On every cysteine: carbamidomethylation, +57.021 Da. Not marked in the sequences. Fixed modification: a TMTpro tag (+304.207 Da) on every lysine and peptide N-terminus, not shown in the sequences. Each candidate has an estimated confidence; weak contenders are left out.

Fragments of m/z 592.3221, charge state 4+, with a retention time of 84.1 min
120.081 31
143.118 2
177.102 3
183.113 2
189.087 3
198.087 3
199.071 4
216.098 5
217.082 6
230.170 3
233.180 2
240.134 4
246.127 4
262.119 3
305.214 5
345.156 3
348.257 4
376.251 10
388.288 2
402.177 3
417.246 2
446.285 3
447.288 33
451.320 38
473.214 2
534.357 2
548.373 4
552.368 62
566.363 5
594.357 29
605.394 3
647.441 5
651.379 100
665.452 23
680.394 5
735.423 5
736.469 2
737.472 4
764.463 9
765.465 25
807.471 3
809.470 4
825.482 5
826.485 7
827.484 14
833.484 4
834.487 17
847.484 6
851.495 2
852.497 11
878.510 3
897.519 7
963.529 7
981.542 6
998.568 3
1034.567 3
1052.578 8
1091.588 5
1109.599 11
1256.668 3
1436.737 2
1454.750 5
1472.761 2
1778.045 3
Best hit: AAFGLSEAGFNTACLTK - 99%
Modified residues: only the fixed ones
Elemental formula: C93[13C]14H170N22[15N]4O31S
Precursor mass error: -0.2 ppm
Cleavages seen: 10 of 16
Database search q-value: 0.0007
Organism: Rattus norvegicus
Precursor neutral mass: 2365.259 Da
Assigned peaks:
ion	m/z
b4	651.379
y2	552.368
y1	451.320
b2	447.288
Imm-F	120.081
b3	594.357
y3	665.452
b1	376.251
b5	764.463
SE internal	217.082
NT internal	216.098
y4	825.482
y3-H2O	647.441
a3	566.363
tag ion	305.214
SE-H2O internal	199.071
b6-H2O	833.484
a1	348.257
NT-H2O internal	198.087
FN internal	262.119
y4-H2O	807.471
y5-H2O	878.510
SE-CO internal	189.087
y2-H2O	534.357
b6	851.495
a5	736.469

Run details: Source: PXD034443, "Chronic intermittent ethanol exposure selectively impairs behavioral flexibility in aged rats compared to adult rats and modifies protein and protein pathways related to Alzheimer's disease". This one is from Rattus norvegicus. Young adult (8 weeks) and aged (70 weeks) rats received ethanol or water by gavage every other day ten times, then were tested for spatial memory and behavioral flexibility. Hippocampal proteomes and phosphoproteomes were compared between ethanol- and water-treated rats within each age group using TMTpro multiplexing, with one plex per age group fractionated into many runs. Sample conditions: material: hippocampus; time: aged (70 weeks old at start); tmt mix: ethanol gavage and water gavage rats; fraction: 13. Digest: trypsin. For these measurements the instrument was Q Exactive HF.